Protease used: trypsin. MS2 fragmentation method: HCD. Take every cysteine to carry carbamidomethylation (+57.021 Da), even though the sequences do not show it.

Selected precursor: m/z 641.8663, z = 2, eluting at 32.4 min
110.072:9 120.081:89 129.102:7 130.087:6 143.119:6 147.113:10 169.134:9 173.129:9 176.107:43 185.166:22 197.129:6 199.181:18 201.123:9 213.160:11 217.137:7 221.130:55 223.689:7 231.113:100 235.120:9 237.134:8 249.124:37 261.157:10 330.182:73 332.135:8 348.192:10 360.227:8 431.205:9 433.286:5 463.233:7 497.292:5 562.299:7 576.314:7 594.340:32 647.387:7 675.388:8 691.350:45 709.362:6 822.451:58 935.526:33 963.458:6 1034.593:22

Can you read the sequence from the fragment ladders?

For the precursor at m/z 641.8663 in charge state 2+, the neutral mass is 1281.718 Da.

From the C-terminus, the y series, with water plus one proton (19.018) as its origin:
y1 147.113: +128.095 = K
y2 261.157: +114.044 = N
y3 360.227: +99.070 = V
y4 497.292: +137.065 = H
y5 594.340: +97.048 = P
y6 709.362: +115.022 = tentatively D
y7 822.451: +113.089 = L/I
y8 935.526: +113.075 = L/I
y9 1034.593: +99.067 = V
Delta mass, final y ion to intact peptide (MH+): 248.13 = a gap that fits F + T (order open)

b ladder (N-terminus first), start = proton (1.007):
b2 249.124: +248.117 = a gap that fits F + T (order open)
b3 348.192: +99.068 = V

Reading, N- to C-terminus: <gap 248.117>VLL<gap 115.022>PHVNK (unresolved stretches are given as masses). L is written for L/I.

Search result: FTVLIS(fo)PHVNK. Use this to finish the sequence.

248.117 Da is FT, whose residues add up to 248.116.
115.022 Da is S(fo), whose residues add up to 115.027.
Whole peptide: calculated 1281.708 Da, measured 1281.718.

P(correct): 0.90
Identified fragments: {"y1": 147.113, "y2": 261.157, "y3": 360.227, "y4": 497.292, "y5": 594.340, "y6": 709.362, "y7": 822.451, "y8": 935.526, "y9": 1034.593, "b2": 249.124, "b3": 348.192, "y1-H2O": 129.102, "y1-NH3": 130.087, "y6-H2O": 691.350, "b2-H2O": 231.113, "b3-H2O": 330.182, "a2": 221.130, "internal TV-CO": 173.129, "internal VL-CO": 185.166, "internal TV": 201.123, "internal VL": 213.160, "internal PH": 235.120, "internal HV": 237.134, "internal IS(fo)PH": 463.233, "immonium H": 110.072, "immonium F": 120.081}